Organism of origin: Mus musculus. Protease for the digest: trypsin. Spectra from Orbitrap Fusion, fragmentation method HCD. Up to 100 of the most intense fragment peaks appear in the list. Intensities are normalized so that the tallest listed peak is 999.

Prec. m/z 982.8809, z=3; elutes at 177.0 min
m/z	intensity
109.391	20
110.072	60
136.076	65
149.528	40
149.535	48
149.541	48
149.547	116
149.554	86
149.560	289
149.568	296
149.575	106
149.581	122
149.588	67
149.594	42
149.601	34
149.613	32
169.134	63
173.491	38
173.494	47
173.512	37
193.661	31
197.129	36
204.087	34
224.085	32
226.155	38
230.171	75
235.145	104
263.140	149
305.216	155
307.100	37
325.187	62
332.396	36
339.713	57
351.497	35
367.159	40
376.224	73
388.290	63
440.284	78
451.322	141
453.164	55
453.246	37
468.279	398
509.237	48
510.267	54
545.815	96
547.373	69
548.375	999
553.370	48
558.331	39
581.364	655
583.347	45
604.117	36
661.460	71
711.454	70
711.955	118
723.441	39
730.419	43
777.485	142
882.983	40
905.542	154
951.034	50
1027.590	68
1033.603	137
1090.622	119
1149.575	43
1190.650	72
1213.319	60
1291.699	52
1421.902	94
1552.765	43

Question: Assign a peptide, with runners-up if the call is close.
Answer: [TMTpro]-YIPVQQGPVGVNVTYGGDHIPK[TMTpro] - 99%

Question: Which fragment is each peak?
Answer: 110.072 [imm H]; 136.076 [imm Y]; 169.134 [internal PV-CO]; 197.129 [internal PV]; 305.216 [tag ion]; 325.187 [internal PVQ]; 440.284 [a1]; 451.322 [y1]; 453.246 [internal PVQQ]; 468.279 [b1]; 510.267 [internal PVQQG]; 548.375 [y2]; 553.370 [a2]; 581.364 [b2]; 661.460 [y3]; 777.485 [b4]; 905.542 [b5]; 1027.590 [y7]; 1033.603 [b6]; 1090.622 [b7]; 1190.650 [y8]; 1291.699 [y9]

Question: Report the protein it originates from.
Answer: Filamin-A (Flna, Q8BTM8), residues 937 to 958.

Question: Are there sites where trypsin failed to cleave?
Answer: Missed sites: 0.